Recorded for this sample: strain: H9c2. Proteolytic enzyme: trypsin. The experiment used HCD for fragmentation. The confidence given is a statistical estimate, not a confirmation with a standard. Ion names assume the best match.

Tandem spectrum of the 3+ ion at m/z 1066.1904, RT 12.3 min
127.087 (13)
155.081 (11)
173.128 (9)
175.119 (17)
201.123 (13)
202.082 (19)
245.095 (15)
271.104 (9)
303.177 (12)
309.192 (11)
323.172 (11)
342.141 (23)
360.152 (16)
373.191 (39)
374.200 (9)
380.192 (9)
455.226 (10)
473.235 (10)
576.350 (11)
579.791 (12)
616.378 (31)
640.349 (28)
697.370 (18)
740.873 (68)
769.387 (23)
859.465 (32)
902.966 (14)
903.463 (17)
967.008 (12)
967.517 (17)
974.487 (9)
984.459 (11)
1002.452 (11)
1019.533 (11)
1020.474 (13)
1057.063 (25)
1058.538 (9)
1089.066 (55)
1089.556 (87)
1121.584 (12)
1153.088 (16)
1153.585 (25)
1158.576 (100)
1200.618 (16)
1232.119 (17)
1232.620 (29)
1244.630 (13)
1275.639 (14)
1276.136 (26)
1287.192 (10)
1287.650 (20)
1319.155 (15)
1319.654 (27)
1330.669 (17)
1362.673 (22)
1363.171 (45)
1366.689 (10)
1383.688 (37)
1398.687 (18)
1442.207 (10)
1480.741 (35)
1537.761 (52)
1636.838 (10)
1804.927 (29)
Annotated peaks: int. GP-CO = 127.087; int. GP = 155.081; a2 = 173.128; y1 = 175.119; b2 = 201.123; int. SN = 202.082; int. PM[Oxidation] = 245.095; y2 = 303.177; int. PPQ = 323.172; int. SNSA = 360.152; int. PM[Oxidation]K = 373.191; int. GPPQ = 380.192; b5-H2O = 455.226; b5 = 473.235; y10^2+ = 579.791; y5 = 616.378; int. PM[Oxidation]KPAV = 640.349; y13^2+ = 740.873; y14^2+ = 769.387; y7 = 859.465; y17^2+ = 902.966; y17^2+ iso1 = 903.463; y18^2+ = 967.008; y18^2+ iso1 = 967.517; y8 = 974.487; b12-H2O = 1002.452; y20-CH4SO^2+ = 1057.063; y20^2+ = 1089.066; y22^2+ = 1153.088; y22^2+ iso1 = 1153.585; y10 = 1158.576; y24^2+ = 1232.119; y24^2+ iso1 = 1232.620; y25^2+ = 1275.639; y25^2+ iso1 = 1276.136; y26^2+ = 1319.155; y26^2+ iso1 = 1319.654; y27-CH4SO^2+ = 1330.669; y27^2+ = 1362.673; y27^2+ iso1 = 1363.171; y12 = 1383.688; y13 = 1480.741; y14 = 1537.761; y15 = 1636.838; y17 = 1804.927
Proposed peptide: ISNSASSSGTGAPM[Oxidation]KPAVGPPQPSDQDTLVQR
Estimated probability: 99%
Lower-ranked matches: n/a
Calculated mass: 3195.5466 Da | Bond coverage: 19 of 31 | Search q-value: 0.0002